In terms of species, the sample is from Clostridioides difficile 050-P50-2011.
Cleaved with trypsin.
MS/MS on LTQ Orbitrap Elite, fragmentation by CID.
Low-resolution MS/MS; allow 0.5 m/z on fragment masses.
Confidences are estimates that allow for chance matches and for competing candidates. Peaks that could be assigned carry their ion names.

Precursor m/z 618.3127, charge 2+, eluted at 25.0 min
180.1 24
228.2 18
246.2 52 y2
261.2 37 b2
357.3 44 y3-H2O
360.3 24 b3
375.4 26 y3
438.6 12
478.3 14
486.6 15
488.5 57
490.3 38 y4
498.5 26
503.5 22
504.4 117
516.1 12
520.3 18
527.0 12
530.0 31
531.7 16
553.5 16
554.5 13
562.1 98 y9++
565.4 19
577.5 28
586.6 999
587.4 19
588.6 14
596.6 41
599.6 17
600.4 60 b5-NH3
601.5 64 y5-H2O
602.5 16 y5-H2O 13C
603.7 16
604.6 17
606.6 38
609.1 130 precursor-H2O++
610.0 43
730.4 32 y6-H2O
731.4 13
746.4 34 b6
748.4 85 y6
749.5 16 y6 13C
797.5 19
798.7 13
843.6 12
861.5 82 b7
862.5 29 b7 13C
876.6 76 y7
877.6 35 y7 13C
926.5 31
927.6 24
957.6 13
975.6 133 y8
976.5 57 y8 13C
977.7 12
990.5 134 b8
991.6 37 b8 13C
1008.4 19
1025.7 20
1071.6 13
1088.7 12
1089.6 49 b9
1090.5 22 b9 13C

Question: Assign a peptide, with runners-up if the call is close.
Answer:
#1 IM(ox)VKEEDEVK (prob. 0.99)